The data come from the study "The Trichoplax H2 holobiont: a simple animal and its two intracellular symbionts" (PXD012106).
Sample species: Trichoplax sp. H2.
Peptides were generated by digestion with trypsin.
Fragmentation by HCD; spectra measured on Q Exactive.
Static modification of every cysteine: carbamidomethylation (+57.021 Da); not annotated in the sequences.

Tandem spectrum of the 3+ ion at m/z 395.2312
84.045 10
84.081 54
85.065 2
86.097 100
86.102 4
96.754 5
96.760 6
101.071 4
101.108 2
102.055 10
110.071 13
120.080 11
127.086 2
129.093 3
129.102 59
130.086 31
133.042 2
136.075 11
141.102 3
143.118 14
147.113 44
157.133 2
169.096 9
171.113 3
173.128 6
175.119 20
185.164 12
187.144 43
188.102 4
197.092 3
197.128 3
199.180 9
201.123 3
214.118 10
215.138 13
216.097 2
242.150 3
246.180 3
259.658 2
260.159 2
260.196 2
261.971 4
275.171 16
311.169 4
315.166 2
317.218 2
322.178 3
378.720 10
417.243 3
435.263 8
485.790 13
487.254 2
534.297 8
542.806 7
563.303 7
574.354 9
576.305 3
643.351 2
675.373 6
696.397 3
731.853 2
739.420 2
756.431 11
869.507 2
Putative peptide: VNTLIRPDGAK
Certainty: confident, 99%
Calculated monoisotopic mass: 1182.6721 Da | Error: -0.3 ppm | Intensity explained: 68% | Backbone bonds with an ion: 8 of 10 | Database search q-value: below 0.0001 | Source protein: Large ribosomal subunit protein uL23 N-terminal domain-containing protein (TRIADDRAFT_36440, B3S688) | Position in protein: 120-130 | Order taken from the database: P7-D8, G9-A10
Marked peaks: 86.097 [immonium L/I]; 129.102 [y1-H2O]; 84.081 [immonium K-NH3]; 147.113 [y1]; 187.144 [TL-CO internal]; 130.086 [y1-NH3]; 275.171 [y3]; 215.138 [TL internal]; 485.790 [y9(2+)]; 756.431 [y7]; 214.118 [b2]; 378.720 [y7(2+)]; 435.263 [y8(2+)]; 534.297 [y10-NH3(2+)]; 542.806 [y10(2+)]; 188.102 [NT-CO internal]; 197.092 [b2-NH3]; 197.128 [TL-H2O internal]; 201.123 [y2-NH3]; 322.178 [y6(2+)]; 101.108 [immonium K]; 643.351 [y6]; 216.097 [NT internal]; 869.507 [y8]; 487.254 [y5]; 315.166 [b3]; 739.420 [y7-NH3]